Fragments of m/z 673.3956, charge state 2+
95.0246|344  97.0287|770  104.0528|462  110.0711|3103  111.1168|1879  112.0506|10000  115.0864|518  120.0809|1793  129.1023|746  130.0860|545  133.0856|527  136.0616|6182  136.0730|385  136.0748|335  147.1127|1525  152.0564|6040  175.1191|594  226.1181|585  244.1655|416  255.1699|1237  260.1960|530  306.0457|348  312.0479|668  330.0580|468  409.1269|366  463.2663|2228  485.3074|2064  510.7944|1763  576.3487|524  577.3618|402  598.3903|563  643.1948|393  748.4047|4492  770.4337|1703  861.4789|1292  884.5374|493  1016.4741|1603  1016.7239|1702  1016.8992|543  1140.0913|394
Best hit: [Formyl]-LLAHIGDIPQLK [0.85]; something unlisted [0.15]
PTMs: formylation on the N-terminus
Chemical formula: C62H104N16O17
Source protein: DNA polymerase I (polA, A0A0H3CCK5)
Location: 744-755
Species: Caulobacter vibrioides
Stretches of unproven order: L1-L2, G6-D7, P9-Q10
Ions assigned: 110.0711 imm H | 129.1023 y1-H2O | 130.0860 y1-NH3 | 147.1127 y1 | 255.1699 b2 | 260.1960 y2 | 463.2663 b4 | 485.3074 y4 | 510.7944 y9++ | 576.3487 b5 | 598.3903 y5 | 748.4047 b7 | 770.4337 y7 | 861.4789 b8

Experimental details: The biological source of the sample is Caulobacter vibrioides NA1000. For digestion, trypsin was used. Measured on Q Exactive (HCD).